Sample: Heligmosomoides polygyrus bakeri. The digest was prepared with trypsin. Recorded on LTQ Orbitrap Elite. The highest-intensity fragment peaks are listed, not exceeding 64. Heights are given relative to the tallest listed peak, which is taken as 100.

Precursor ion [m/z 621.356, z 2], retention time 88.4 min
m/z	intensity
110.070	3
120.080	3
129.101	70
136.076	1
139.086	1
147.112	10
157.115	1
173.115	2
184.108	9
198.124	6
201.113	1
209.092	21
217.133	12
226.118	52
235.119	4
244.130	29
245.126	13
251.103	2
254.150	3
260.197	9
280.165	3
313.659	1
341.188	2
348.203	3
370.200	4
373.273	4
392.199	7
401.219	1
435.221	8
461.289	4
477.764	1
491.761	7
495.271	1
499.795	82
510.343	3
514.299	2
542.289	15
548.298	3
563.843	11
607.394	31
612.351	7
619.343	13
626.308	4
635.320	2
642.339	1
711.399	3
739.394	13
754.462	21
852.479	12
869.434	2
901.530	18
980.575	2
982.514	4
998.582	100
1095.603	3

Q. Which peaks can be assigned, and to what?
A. 110.070 [immonium H], 120.080 [immonium F], 129.101 [y(1)-H2O], 147.112 [y(1)], 226.118 [b(2)-H2O], 235.119 [internal PH], 244.130 [b(2)], 260.197 [y(2)], 348.203 [internal PHL], 392.199 [internal PFF], 435.221 [b(7)^2], 461.289 [internal PHLI], 491.761 [b(8)^2], 495.271 [internal FPHL], 499.795 [y(8)^2], 510.343 [y(4)], 548.298 [b(9)^2], 563.843 [y(9)^2], 607.394 [y(5)], 612.351 [precursor-H2O^2], 626.308 [internal PFFPH], 635.320 [b(5)], 739.394 [internal PFFPHL], 754.462 [y(6)], 869.434 [b(7)], 901.530 [y(7)], 982.514 [b(8)], 998.582 [y(8)], 1095.603 [b(9)]

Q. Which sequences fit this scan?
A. DKPFFPHLIK
Estimated probability: 0.99

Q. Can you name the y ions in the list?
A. y1, y2, y4, y5, y6, y7, y8 and y9.

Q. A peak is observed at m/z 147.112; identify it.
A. m/z 147.112 is due to y(1), that is, the last residue (K), charge 1+.

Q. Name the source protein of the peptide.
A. Nucleoside diphosphate kinase (HPBE_LOCUS6223, A0A183FHH5), residues 86 to 95.

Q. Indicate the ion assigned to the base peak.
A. It is y(8) at m/z 998.582: the last 8 residues (PFFPHLIK), charge 1+.